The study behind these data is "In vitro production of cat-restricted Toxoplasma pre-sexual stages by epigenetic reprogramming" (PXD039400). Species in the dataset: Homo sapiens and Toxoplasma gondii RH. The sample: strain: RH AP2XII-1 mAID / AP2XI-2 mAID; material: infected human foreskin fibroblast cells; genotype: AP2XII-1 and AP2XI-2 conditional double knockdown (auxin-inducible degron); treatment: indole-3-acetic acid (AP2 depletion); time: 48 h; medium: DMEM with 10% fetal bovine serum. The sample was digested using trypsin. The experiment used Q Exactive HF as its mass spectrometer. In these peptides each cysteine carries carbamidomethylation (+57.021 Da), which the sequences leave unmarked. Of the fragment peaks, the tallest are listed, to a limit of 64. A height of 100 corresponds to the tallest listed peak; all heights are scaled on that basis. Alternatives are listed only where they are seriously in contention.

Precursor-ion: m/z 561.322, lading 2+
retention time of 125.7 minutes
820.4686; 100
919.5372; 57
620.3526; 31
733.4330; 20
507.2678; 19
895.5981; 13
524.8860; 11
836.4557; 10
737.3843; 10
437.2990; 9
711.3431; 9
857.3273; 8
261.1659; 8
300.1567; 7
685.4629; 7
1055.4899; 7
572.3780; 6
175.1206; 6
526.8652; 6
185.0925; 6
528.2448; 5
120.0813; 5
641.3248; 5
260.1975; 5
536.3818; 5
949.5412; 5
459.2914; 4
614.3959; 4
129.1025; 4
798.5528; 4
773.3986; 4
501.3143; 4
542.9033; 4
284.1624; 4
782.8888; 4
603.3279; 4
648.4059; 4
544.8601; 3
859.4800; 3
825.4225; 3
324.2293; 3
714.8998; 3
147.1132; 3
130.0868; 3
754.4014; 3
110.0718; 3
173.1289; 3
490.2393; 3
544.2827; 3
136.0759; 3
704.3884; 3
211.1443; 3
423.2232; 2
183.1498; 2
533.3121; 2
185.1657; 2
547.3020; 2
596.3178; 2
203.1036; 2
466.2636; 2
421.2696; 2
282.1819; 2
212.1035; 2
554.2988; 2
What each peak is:
* 820.4686 = y7+
* 919.5372 = y8+
* 620.3526 = y5+
* 733.4330 = y6+
* 507.2678 = y4+
* 175.1206 = y1+
* 185.0925 = b2-H2O+
* 120.0813 = imm(F)
* 284.1624 = b3-H2O+
* 603.3279 = y5-NH3+
* 490.2393 = y4-NH3+
* 203.1036 = b2+
Peptide: TTVSLLFANR (0.99)
Elemental formula: C50H84N14O15
Calculated mass: 1120.6241 Da
Matched intensity: 52%
Bonds covered: 6 of 9
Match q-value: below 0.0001
Measured neutral mass: 1120.629 Da
Stretches of unproven order: F7-N9